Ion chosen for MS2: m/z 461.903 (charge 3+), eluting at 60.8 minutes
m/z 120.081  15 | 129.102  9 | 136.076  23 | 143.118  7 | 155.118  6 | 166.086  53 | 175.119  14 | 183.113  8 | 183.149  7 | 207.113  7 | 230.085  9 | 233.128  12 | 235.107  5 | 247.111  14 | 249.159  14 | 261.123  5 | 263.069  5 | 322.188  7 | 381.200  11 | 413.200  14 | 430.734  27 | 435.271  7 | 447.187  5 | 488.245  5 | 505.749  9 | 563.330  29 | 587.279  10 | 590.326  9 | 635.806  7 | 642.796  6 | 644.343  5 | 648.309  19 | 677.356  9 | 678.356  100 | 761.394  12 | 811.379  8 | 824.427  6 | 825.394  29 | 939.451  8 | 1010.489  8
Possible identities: {"LPYADFSSAEKR": 0.99}
Modified residues: none
Formula: C62H94N16O20
Monoisotopic mass: 1382.6830 Da
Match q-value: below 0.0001
Precursor neutral mass: 1382.687 Da
Ion assignments: immonium F at 120.081, immonium Y at 136.076, y(1)+ at 175.119, a(2)+ at 183.149, int PYAD at 447.187, y(9)++ at 505.749, y(10)++ at 587.279, y(5)+ at 590.326, y(11)++ at 635.806, y(6)+ at 677.356, y(7)+ at 824.427, y(8)+ at 939.451, y(9)+ at 1010.489
Probably co-isolated: VM[+15.9949]DGALFR/2 at m/z 462.73, with b(2)+ at 247.111, y(2)+ at 322.188, y(3)+ at 435.271, y(5)+ at 563.330, y(6)+ at 678.356, y(7)+ at 825.394

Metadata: Proteolysis was carried out with trypsin. Instrument: Orbitrap Exploris 480 (fragmentation by HCD).